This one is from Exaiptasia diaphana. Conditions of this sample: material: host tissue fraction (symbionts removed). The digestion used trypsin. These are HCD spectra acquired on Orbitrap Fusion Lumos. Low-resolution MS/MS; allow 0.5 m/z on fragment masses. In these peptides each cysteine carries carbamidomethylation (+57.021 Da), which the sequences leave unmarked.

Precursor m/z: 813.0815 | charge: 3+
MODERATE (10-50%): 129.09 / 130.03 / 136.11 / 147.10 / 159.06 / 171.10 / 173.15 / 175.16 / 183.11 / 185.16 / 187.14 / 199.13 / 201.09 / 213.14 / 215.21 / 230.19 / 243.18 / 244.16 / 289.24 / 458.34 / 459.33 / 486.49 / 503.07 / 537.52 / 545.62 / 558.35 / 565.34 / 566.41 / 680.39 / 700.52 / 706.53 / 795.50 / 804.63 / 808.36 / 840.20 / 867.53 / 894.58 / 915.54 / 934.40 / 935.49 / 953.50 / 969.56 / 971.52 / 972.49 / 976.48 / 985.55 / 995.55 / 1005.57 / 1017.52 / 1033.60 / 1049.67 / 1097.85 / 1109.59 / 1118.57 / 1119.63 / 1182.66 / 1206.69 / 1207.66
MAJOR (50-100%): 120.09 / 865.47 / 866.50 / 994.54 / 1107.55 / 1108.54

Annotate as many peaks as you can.
- y1, 175.16
- y3, 289.24
- y5, 565.34
- y6, 680.39
- y7, 808.36
- y8, 865.47
- y9, 994.54
- y10, 1107.55
- y11, 1206.69
- b2, 215.21
- b4, 458.34
- b9, 971.52
- b9^2, 486.49
- b10, 1118.57
- y9-H2O, 976.48
- b9-H2O, 953.50
- a2, 187.14
- imm F, 120.09
- imm Y, 136.11
- y5 13C, 566.41
- y8 13C, 866.50
- b9 13C, 972.49
- y9 13C, 995.55
- y10 13C, 1108.54
- b10 13C, 1119.63
- y11 13C, 1207.66

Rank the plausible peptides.
TLKDNGINDFLVLEGQDYIGGR
Estimated probability: 99%

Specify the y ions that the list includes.
y1, y3, y5, y6, y7, y8, y9, y10 and y11.

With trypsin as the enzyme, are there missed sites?
The missed-cleavage count is 1, with no cut after K3.